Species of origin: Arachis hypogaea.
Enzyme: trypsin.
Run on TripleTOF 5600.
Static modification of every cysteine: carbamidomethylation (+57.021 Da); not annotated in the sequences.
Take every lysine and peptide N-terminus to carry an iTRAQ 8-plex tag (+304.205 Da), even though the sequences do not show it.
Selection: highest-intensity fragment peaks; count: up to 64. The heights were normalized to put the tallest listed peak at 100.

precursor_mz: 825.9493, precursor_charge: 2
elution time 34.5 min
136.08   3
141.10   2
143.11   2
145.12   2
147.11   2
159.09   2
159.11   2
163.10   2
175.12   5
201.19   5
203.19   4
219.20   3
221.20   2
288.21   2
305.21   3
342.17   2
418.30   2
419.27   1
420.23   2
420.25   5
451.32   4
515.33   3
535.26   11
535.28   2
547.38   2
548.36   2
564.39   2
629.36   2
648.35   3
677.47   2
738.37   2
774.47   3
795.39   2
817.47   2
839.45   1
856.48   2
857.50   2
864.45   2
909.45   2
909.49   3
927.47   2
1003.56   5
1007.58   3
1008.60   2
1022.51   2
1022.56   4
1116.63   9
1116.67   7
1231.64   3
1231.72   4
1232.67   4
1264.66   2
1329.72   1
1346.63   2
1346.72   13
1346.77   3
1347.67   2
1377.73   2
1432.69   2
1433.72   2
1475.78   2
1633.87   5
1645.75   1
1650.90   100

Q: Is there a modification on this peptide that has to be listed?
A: The answer is no.

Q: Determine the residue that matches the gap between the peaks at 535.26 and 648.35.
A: The gap comes to 113.09. The residue that fits is leucine or isoleucine (L/I), residue mass 113.08.

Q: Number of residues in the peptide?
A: Its length is 12 residues.

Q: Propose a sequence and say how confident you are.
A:
#1 DDLFNINAGIVR: 99%

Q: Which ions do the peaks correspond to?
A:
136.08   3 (?)
141.10   2 (?)
143.11   2 (?)
145.12   2 (?)
147.11   2 (?)
159.09   2 (?)
159.11   2 (?)
163.10   2 (?)
175.12   5 (y1)
201.19   5 (?)
203.19   4 (?)
219.20   3 (?)
221.20   2 (?)
288.21   2 (?)
305.21   3 (cleaved tag)
342.17   2 (?)
418.30   2 (?)
419.27   1 (?)
420.23   2 (?)
420.25   5 (?)
451.32   4 (?)
515.33   3 (y5)
535.26   11 (b2)
535.28   2 (?)
547.38   2 (?)
548.36   2 (?)
564.39   2 (?)
629.36   2 (y6)
648.35   3 (b3)
677.47   2 (?)
738.37   2 (?)
774.47   3 (?)
795.39   2 (?)
817.47   2 (?)
839.45   1 (?)
856.48   2 (?)
857.50   2 (?)
864.45   2 (?)
909.45   2 (b5)
909.49   3 (?)
927.47   2 (?)
1003.56   5 (y9)
1007.58   3 (?)
1008.60   2 (?)
1022.51   2 (?)
1022.56   4 (b6)
1116.63   9 (y10)
1116.67   7 (?)
1231.64   3 (?)
1231.72   4 (?)
1232.67   4 (?)
1264.66   2 (b9)
1329.72   1 (?)
1346.63   2 (?)
1346.72   13 (?)
1346.77   3 (?)
1347.67   2 (?)
1377.73   2 (b10)
1432.69   2 (?)
1433.72   2 (?)
1475.78   2 (?)
1633.87   5 (?)
1645.75   1 (?)
1650.90   100 (p)